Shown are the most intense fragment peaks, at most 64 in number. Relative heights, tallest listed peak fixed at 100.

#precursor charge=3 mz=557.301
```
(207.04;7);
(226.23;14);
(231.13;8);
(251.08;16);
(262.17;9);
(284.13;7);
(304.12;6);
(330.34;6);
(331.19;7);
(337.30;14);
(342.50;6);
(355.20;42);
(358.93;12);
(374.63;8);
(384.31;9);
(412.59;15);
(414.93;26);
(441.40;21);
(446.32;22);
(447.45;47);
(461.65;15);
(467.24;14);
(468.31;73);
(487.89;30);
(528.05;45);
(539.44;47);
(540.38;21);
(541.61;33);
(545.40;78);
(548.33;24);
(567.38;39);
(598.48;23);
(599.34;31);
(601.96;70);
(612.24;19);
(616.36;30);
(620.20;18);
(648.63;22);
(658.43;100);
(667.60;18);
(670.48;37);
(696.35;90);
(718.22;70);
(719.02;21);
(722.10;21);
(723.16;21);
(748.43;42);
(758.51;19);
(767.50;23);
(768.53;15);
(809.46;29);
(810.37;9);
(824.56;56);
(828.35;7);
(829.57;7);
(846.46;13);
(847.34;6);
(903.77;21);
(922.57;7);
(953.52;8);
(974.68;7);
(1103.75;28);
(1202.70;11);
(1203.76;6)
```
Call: FNGILATEGAEVLEAK[Label:13C(6)15N(2)]
Match confidence: 99%
Modifications: a heavy SILAC label on K16 | Chemical formula: C68[13C]6H120N16[15N]2O25 | Calculated mass: 1668.8814 Da | Intensity explained: 58% | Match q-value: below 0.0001 | Neutral mass: 1668.881 Da
Fragment matches:
- b13^2, 658.43
- y6, 696.35
- b5, 545.40
- y4, 468.31
- b12^2, 601.96
- y8, 824.56
- y10^2, 528.05
- y3, 355.20
- y5, 567.38
- b6-NH3, 599.34
- b6, 616.36
- b10^2, 487.89
- b8-H2O^2, 414.93
- y7, 767.50
- b14^2, 723.16
- b15^2, 758.51
- y12^2, 620.20
- y13-H2O^2, 667.60
- y8^2, 412.59
- y7+i, 768.53
- y2, 226.23
- y3-H2O, 337.30
- b8, 846.46
- b12, 1202.70
- y7^2, 384.31
- b2, 262.17
- y9, 953.52
- y5^2, 284.13
- b10, 974.68
- b8+i, 847.34
- b12+i, 1203.76

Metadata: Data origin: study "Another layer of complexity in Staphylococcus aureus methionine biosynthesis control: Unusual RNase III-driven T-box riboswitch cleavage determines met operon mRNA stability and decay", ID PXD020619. Sample organism: Staphylococcus aureus subsp. aureus str. Newman. Conditions of this sample: strain: Newman; material: cells; medium: chemically defined medium without methionine; treatment: methionine addition after methionine deprivation; dose: 10 mM methionine. Proteins were digested with trypsin. Low-resolution MS/MS; allow 0.5 m/z on fragment masses.